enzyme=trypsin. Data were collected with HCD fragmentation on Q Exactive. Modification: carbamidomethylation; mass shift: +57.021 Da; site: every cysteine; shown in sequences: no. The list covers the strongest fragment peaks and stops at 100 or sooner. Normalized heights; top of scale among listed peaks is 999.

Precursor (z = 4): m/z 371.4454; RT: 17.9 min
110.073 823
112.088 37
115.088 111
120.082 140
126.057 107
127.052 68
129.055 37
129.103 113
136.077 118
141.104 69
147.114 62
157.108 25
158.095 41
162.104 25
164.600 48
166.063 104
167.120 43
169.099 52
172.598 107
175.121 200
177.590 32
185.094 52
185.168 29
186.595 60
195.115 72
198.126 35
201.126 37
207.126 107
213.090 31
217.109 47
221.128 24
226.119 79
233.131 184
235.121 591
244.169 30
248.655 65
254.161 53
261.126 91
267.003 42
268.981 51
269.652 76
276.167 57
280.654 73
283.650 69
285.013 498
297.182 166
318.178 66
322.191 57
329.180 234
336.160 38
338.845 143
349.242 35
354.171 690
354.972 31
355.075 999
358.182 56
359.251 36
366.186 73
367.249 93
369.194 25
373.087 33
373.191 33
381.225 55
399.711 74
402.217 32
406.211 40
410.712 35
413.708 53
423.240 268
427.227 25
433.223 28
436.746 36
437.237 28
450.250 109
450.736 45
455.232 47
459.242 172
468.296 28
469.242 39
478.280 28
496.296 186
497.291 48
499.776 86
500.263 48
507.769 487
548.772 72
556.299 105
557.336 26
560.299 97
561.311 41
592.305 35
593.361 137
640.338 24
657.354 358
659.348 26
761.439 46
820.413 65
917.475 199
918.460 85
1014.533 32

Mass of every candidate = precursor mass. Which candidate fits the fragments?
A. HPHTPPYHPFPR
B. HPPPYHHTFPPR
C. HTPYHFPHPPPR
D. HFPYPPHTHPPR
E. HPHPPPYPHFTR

HPHPPPYPHFTR, option E. Matches (b and y ions) = 4 for A, 2 for B, 2 for C, 1 for D and 19 for E.

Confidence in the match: high, 99%
Peaks accounted for: 110.073 [imm. H] | 112.088 [imm. R-NH3] | 120.082 [imm. F] | 136.077 [imm. Y] | 158.095 [y1-NH3+] | 167.120 [int(PP-CO)] | 175.121 [y1+] | 177.590 [b3-H2O++] | 186.595 [b3++] | 195.115 [int(PP)] | 207.126 [a2+] | 217.109 [b2-H2O+] | 226.119 [b4-H2O++] | 233.131 [int(PY-CO)] | 235.121 [b2+] | 261.126 [int(PY)] | 276.167 [y2+] | 280.654 [y4++] | 283.650 [b5++] | 329.180 [y5++] | 338.845 [y8+++] | 354.171 [b3-H2O+] | 358.182 [int(PPY)] | 406.211 [y3-NH3+] | 410.712 [y6++] | 413.708 [b7++] | 423.240 [y3+] | 455.232 [int(PPPY)] | 459.242 [y7++] | 469.242 [b4+] | 507.769 [y8++] | 556.299 [y9++] | 560.299 [y4+] | 640.338 [y5-NH3+] | 657.354 [y5+] | 820.413 [y6+] | 917.475 [y7+] | 1014.533 [y8+]